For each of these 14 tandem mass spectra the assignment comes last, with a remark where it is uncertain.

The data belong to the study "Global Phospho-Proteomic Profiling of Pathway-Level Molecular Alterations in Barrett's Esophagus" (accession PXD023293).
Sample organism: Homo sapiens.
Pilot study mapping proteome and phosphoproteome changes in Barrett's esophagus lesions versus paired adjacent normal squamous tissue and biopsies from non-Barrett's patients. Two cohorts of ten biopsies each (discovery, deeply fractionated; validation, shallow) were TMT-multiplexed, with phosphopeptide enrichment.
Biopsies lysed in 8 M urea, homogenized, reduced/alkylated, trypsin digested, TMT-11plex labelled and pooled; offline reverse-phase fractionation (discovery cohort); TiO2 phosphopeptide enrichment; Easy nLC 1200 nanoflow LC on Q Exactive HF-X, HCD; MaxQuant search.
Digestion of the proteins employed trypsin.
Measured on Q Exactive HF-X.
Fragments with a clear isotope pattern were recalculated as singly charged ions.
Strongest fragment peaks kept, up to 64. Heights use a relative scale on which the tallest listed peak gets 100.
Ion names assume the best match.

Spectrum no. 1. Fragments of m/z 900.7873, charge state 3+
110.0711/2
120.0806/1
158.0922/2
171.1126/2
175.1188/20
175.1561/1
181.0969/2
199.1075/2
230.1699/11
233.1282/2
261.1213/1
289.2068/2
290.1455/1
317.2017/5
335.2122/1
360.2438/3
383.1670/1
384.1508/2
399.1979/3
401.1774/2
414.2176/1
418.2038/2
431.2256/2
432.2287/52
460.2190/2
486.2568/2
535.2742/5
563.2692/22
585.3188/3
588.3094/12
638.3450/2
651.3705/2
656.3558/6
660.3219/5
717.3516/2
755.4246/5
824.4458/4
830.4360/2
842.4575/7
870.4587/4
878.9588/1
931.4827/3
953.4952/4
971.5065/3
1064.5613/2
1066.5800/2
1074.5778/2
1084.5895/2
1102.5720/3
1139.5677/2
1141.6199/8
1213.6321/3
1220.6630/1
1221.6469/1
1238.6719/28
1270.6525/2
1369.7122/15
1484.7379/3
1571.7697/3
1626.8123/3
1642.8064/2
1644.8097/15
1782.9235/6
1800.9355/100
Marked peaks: no assignments
Shortlist: none found
Measured neutral mass: 2699.340 Da

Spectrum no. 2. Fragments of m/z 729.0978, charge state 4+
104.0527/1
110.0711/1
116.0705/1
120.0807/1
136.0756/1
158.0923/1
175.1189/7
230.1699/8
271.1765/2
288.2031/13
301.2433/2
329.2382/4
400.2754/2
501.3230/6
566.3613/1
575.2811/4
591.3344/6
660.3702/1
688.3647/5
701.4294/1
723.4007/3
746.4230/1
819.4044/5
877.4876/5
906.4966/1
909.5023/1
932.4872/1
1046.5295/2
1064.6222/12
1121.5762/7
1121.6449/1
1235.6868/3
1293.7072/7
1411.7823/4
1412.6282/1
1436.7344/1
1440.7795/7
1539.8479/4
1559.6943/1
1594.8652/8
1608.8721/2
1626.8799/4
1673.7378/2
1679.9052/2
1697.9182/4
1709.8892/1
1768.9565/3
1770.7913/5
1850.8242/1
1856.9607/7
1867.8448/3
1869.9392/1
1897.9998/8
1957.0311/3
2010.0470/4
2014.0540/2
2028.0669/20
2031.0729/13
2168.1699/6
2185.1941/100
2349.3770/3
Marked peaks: no assignments
Shortlist: no reliable match
Measured neutral mass: 2912.362 Da

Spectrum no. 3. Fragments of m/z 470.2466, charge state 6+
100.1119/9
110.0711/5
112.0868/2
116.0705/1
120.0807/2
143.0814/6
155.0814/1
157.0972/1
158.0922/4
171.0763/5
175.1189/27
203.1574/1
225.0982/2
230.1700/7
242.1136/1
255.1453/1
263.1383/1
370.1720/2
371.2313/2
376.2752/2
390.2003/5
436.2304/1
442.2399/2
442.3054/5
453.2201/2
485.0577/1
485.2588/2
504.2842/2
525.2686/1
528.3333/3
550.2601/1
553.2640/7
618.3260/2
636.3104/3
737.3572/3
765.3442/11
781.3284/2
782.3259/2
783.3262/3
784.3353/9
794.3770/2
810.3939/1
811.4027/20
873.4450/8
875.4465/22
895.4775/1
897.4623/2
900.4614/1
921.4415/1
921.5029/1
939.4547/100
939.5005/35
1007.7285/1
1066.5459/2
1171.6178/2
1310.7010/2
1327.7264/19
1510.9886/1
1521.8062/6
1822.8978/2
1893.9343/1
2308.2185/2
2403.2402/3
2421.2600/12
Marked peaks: no assignments
Shortlist: not identified
Measured neutral mass: 2815.436 Da

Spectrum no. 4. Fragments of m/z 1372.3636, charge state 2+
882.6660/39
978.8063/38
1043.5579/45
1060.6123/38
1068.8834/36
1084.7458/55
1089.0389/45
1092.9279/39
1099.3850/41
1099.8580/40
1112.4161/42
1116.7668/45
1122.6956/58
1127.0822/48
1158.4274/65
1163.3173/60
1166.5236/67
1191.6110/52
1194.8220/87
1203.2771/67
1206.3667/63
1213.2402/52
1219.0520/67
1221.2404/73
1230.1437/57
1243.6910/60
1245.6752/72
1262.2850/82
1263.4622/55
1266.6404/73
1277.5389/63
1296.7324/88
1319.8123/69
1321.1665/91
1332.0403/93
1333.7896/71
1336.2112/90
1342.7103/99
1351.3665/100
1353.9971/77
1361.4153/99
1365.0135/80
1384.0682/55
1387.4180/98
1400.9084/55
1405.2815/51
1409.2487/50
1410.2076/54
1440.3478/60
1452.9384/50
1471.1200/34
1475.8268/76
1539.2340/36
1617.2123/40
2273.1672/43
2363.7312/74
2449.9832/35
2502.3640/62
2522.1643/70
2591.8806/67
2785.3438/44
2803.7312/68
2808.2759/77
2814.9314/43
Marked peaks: [(1084.7458, "b5")]
Shortlist:
1. [+229.1629]-LERVK[+229.1629]EQLK[+229.1629]LSLENK[+229.1629] | 60%
2. anything else | 40%
Measured neutral mass: 2742.713 Da

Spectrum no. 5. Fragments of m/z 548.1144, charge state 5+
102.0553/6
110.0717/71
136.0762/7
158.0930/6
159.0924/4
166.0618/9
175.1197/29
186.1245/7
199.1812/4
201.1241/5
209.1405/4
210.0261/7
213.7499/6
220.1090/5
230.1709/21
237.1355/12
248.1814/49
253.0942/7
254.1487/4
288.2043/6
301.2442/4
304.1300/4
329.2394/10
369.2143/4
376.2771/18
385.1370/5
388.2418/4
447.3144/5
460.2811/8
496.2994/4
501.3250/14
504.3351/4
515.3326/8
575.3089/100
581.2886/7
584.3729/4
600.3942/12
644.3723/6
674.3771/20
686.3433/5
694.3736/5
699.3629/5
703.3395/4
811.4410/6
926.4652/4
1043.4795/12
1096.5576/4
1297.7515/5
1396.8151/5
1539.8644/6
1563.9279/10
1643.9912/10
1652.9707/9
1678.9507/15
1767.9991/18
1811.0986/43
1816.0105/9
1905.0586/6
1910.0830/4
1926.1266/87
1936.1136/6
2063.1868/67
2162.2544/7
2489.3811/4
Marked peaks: [(175.1197, "y1 +R"), (288.2043, "y2 +I"), (515.3326, "y4 +K[+42.0106]G"), (1643.9912, "y12"), (329.2394, "b1 +[+229.1629]-V"), (460.2811, "b2 +M"), (158.0930, "y1-NH3"), (301.2442, "a1"), (230.1709, "cleaved tag")]
Shortlist:
1. [+229.1629]-VMNFTVDGMGNLRVTK[+229.1629]K[+42.0106]GIR | 90%
PTMs: a TMT 6/10/11-plex tag on the N-terminus, a TMT 6/10/11-plex tag on K16 and acetylation on K17
Error: +0.4 ppm
Share of listed intensity explained: 12%
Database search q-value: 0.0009
Measured neutral mass: 2735.536 Da

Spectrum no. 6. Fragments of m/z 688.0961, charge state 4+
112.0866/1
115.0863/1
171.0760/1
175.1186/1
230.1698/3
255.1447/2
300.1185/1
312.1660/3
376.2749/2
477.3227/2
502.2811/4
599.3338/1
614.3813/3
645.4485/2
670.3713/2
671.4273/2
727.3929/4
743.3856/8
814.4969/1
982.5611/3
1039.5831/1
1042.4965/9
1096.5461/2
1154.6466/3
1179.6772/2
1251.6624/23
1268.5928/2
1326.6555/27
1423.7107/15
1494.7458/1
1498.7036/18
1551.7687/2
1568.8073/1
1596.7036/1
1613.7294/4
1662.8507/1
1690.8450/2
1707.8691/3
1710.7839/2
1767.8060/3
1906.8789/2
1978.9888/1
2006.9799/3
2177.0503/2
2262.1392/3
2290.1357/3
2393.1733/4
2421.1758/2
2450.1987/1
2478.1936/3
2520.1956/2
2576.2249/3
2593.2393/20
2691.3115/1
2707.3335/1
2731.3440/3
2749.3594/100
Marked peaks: [(175.1186, "y1 +R"), (2421.1758, "b21"), (2478.1936, "b22 +G"), (255.1447, "y2-NH3"), (312.1660, "y3-NH3"), (1494.7458, "y13-NH3"), (2393.1733, "a21"), (2450.1987, "a22"), (2749.3594, "precursor"), (112.0866, "imm. R-NH3"), (230.1698, "cleaved tag")]
Shortlist:
1. [+229.1629]-GDDGTPSQPGPPGPK[+229.1629]GEPGSM[+15.9949]GPR | 40%
2. anything else | 60%
Measured neutral mass: 2748.355 Da

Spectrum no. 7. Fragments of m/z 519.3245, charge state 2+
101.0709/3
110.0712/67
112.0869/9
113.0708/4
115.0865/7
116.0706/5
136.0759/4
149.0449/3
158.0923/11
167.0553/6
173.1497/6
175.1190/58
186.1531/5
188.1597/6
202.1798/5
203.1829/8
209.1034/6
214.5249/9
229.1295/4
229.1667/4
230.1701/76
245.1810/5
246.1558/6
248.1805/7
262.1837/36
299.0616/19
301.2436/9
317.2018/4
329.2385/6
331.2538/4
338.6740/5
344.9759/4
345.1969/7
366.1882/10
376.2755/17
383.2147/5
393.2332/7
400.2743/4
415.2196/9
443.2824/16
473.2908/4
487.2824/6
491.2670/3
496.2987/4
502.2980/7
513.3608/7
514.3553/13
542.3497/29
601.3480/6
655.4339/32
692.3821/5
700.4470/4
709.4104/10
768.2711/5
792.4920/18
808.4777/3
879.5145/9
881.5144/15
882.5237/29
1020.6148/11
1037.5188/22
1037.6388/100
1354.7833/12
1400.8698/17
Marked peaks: [(175.1190, "y1 +R"), (246.1558, "y2 +A"), (383.2147, "y3 +H"), (496.2987, "y4 +I"), (709.4104, "y6 +NV"), (329.2385, "b1 +[+229.1629]-V"), (443.2824, "b2 +N"), (542.3497, "b3 +V"), (655.4339, "b4 +I"), (792.4920, "b5 +H"), (158.0923, "y1-NH3"), (229.1295, "y2-NH3"), (366.1882, "y3-NH3"), (692.3821, "y6-NH3"), (301.2436, "a1"), (514.3553, "a3"), (1037.6388, "precursor"), (110.0712, "imm. H"), (112.0869, "imm. R-NH3"), (230.1701, "cleaved tag")]
Shortlist:
1. [+229.1629]-VNVIHAR | 85%
2. anything else | 15%
PTMs: a TMT 6/10/11-plex tag on the N-terminus
Error: -0.0 ppm
Share of listed intensity explained: 57%
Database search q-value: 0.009
Measured neutral mass: 1036.634 Da

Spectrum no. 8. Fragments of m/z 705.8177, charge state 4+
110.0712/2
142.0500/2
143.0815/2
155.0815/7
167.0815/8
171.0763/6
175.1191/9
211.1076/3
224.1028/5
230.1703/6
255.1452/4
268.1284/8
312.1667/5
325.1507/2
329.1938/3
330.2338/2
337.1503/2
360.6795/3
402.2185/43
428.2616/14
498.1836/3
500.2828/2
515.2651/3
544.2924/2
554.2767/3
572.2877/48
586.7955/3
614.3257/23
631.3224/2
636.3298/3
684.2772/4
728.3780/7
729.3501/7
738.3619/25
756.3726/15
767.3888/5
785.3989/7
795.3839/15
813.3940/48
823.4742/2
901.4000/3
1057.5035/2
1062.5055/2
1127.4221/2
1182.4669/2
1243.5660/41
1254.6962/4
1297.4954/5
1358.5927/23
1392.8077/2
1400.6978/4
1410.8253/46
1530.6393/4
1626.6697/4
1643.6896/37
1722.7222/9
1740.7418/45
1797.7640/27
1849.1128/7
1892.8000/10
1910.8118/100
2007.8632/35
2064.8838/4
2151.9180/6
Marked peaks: no assignments
Shortlist: none found
Measured neutral mass: 2819.242 Da

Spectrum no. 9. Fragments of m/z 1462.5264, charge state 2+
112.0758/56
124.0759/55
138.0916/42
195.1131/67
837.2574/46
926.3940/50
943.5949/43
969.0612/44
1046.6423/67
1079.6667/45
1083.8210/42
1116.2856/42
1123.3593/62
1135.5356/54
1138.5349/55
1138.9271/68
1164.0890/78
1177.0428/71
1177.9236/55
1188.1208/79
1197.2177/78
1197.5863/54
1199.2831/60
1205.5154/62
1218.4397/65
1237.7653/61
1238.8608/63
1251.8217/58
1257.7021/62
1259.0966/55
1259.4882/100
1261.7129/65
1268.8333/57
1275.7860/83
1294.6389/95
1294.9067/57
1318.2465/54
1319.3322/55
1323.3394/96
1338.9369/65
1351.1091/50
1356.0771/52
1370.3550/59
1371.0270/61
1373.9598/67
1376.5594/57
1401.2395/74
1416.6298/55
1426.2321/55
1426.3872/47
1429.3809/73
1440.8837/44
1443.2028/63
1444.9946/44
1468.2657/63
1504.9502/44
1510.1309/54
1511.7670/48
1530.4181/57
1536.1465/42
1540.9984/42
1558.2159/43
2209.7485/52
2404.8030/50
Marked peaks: no assignments
Shortlist: no peptide assigned
Measured neutral mass: 2923.038 Da

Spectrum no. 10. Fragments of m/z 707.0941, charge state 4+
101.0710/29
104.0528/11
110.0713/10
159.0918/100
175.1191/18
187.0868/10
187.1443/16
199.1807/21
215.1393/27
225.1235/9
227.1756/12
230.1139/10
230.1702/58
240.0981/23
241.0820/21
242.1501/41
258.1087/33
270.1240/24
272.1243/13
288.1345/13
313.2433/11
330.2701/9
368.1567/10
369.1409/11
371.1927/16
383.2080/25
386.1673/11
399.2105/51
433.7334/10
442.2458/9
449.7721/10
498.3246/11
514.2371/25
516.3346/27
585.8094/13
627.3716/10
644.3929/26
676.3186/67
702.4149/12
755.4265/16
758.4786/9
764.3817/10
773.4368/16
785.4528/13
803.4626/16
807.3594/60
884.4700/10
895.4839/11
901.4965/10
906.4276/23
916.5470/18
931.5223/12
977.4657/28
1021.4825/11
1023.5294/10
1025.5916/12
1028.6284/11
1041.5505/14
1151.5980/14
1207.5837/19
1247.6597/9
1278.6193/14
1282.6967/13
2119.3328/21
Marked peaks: no assignments
Shortlist: no confident match
Measured neutral mass: 2824.347 Da

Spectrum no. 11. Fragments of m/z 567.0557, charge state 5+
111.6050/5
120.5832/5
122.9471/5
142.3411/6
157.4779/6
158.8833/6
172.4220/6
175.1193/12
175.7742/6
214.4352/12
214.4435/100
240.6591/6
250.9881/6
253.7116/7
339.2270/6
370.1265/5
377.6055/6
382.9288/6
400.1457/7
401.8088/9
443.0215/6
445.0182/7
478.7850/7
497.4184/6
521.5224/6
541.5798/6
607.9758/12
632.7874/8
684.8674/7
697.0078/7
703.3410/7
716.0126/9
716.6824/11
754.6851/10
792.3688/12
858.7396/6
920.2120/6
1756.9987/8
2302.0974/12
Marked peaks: no assignments
Shortlist: no reliable match
Measured neutral mass: 2830.242 Da

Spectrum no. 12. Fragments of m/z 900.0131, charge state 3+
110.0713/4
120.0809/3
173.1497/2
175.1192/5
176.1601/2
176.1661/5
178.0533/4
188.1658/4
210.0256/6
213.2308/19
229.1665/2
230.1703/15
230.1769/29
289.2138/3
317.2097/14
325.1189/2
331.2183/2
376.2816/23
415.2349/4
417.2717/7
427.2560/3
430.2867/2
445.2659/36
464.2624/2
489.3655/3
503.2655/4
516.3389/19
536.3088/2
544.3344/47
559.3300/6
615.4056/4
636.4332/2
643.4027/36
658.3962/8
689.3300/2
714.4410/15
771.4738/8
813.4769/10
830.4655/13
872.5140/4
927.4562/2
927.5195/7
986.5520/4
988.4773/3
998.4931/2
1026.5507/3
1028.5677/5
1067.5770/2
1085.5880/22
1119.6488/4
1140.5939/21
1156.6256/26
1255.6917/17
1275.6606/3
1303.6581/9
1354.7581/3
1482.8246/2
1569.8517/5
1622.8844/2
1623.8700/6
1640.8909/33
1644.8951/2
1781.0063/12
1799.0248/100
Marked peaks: no assignments
Shortlist: none found
Measured neutral mass: 2697.017 Da

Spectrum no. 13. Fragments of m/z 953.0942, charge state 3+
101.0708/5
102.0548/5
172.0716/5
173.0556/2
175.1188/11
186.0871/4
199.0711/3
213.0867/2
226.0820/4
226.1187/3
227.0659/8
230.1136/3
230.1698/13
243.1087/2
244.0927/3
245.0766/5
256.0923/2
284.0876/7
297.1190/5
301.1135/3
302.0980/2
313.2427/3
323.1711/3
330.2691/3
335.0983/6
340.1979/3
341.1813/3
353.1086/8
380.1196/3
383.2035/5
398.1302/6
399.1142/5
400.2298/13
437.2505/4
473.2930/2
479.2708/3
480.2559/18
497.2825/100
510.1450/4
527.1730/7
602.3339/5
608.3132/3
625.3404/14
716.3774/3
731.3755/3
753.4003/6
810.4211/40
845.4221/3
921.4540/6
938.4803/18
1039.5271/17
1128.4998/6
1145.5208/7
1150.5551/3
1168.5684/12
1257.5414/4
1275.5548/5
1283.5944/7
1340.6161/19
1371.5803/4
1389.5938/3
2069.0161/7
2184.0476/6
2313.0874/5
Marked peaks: no assignments
Shortlist: no confident match
Measured neutral mass: 2856.261 Da

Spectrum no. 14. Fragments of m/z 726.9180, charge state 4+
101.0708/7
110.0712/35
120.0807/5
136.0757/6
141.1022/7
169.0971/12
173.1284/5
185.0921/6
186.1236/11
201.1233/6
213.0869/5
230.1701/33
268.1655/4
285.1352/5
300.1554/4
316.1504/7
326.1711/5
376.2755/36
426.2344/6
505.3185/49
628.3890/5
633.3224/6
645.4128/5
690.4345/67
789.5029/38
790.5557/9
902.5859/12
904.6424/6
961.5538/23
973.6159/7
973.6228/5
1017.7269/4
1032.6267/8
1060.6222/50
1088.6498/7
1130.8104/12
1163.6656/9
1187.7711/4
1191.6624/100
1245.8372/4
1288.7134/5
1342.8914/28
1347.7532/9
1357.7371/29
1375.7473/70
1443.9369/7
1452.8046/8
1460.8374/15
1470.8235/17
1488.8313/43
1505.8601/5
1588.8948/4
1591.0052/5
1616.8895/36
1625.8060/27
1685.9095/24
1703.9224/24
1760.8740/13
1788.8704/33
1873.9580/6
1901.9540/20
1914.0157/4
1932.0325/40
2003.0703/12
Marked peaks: no assignments
Shortlist: no confident match
Measured neutral mass: 2903.643 Da